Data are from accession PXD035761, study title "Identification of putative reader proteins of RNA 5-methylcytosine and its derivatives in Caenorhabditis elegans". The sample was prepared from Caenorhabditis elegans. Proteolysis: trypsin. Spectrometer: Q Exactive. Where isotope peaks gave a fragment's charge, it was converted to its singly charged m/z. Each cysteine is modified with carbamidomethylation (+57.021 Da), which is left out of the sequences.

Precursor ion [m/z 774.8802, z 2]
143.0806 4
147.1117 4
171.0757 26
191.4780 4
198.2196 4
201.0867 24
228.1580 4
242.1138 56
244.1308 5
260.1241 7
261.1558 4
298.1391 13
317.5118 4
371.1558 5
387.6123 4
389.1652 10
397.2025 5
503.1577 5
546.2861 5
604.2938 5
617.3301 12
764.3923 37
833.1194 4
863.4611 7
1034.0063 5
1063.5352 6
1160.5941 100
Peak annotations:
y1 +K 147.1117
y2 +N 261.1558
y5 +GEV 546.2861
y6 +A 617.3301
y7 +F 764.3923
y8 +V 863.4611
y10 +EA 1063.5352
y11 +P 1160.5941
b3 +STA 260.1241
b4 +E 389.1652
y2-NH3 244.1308
b2-H2O 171.0757
b3-H2O 242.1138
b4-H2O 371.1558
int(AE) 201.0867
int(AEP) 298.1391
Proposed peptides:
#1 STAEPEAVFAGEVNK 99%
Mods: none | Formula: C67H105N17O25 | Monoisotopic mass: 1547.7468 Da | Precursor mass error: -0.6 ppm | Bonds covered: 9 of 14 | Protein's organism: Caenorhabditis elegans | Measured neutral mass: 1547.746 Da | Stretches of unproven order: S1-A3, E6-A7, G11-V13